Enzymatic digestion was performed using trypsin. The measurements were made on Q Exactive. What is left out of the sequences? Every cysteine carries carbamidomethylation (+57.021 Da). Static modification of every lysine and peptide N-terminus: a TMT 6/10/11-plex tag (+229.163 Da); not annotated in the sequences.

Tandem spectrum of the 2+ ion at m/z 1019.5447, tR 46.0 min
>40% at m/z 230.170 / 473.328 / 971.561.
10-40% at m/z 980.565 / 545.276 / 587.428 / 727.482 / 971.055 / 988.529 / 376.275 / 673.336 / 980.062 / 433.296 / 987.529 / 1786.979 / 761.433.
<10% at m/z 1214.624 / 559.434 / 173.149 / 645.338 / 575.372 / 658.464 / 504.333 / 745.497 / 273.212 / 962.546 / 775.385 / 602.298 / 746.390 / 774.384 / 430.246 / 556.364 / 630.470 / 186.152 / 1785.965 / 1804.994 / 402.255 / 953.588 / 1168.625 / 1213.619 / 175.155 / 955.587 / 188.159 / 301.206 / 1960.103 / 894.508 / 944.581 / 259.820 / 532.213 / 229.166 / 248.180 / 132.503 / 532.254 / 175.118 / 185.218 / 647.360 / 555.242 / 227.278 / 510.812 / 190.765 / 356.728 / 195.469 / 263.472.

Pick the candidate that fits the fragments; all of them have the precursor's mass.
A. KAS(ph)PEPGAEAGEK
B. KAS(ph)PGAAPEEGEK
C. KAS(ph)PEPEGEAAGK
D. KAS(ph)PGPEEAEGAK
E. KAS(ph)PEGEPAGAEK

Answer: C

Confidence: confident
Assigned peaks:
230.170,intact tag
376.275,y1
433.296,y2
504.333,y3
555.242,internal PEGEAA
559.434,a1
575.372,y4
587.428,b1
630.470,a2
658.464,b2
727.482,b3-H3PO4
761.433,y6
953.588,b5-H3PO4
987.529,y8
1213.619,y10